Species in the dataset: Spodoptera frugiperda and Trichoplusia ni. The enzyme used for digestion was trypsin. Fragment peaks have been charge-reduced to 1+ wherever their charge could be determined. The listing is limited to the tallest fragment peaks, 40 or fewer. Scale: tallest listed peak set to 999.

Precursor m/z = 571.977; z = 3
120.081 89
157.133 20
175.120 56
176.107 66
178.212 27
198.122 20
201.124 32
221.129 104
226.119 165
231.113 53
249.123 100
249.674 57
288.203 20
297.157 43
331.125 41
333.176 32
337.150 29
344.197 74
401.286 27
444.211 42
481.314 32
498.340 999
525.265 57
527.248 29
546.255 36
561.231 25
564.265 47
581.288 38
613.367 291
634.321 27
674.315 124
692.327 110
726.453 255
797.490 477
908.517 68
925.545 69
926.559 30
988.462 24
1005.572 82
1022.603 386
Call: FTISDQPQAIDPLLR
Estimated confidence: near certain
Formula: C77H124N20O24
Monoisotopic mass: 1712.9097 Da
Intensity explained: 93%
Backbone bonds with an ion: 11 of 14
Observed mass: 1712.909 Da
Residues the ladder does not order: F1-T2, I3-D5
Ions assigned: F immonium at 120.081, y1 at 175.120, internal QP-CO at 198.122, internal IS at 201.124, a2 at 221.129, internal QP at 226.119, b2-H2O at 231.113, b2 at 249.123, y4++ at 249.674, y2 at 288.203, internal PQA at 297.157, internal SDQ at 331.125, b3-H2O at 344.197, y3 at 401.286, internal ISDQ at 444.211, y4-NH3 at 481.314, y4 at 498.340, internal PQAID at 525.265, b5-H2O at 546.255, b5 at 564.265, y5 at 613.367, b6-H2O at 674.315, b6 at 692.327, y6 at 726.453, y7 at 797.490, y8-NH3 at 908.517, y8 at 925.545, b9 at 988.462, y9-NH3 at 1005.572, y9 at 1022.603